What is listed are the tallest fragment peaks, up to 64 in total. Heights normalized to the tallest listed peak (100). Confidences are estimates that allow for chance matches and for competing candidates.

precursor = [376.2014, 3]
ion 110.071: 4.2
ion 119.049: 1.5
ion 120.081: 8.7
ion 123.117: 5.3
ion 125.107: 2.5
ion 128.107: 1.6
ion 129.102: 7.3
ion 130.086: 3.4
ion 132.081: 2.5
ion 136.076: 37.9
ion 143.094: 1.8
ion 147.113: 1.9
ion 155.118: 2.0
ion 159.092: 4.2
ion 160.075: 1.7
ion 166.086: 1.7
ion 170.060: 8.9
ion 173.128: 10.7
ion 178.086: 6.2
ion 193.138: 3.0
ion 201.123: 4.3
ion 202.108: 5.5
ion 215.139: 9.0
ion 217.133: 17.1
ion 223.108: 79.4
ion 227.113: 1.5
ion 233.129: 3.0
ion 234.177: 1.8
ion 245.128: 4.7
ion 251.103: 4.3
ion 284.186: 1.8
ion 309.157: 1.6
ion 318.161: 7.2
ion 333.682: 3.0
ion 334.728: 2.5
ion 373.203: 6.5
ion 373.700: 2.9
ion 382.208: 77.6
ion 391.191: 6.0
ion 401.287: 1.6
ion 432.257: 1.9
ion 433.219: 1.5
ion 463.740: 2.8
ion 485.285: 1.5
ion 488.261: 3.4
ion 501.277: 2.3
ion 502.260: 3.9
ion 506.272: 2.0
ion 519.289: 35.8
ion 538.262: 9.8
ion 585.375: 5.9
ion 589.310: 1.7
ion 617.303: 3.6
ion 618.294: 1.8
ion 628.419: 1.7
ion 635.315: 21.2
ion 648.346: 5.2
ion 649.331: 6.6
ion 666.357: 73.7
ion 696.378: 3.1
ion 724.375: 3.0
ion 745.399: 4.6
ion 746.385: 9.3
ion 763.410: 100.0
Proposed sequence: LSYPFSREK (prob. 0.99)
Modified residues: none | Chemical formula: C52H79N13O15 | Precursor mass error: +0.5 ppm | Neutral mass: 1125.582 Da
Assigned peaks: 763.410 [y6]; 223.108 [internal SY-CO]; 382.208 [y6 2+]; 666.357 [y5]; 136.076 [imm. Y]; 519.289 [y4]; 217.133 [internal PF-CO]; 173.128 [a2]; 746.385 [y6-NH3]; 120.081 [imm. F]; 129.102 [y1-H2O]; 649.331 [y5-NH3]; 373.203 [y6-H2O 2+]; 648.346 [y5-H2O]; 245.128 [internal PF]; 745.399 [y6-H2O]; 201.123 [b2]; 251.103 [internal SY]; 502.260 [y4-NH3]; 617.303 [internal PFSRE]; 488.261 [internal PFSR]; 130.086 [y1-NH3]; 333.682 [y5 2+]; 463.740 [y7 2+]; 501.277 [y4-H2O]; 432.257 [y3]; 147.113 [y1]

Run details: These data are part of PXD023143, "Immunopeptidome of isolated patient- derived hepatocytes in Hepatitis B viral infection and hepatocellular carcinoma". Source organism: Homo sapiens. There was no protease digestion in this experiment. The fragmentation method was HCD, and the measurements were made on Orbitrap Fusion Lumos.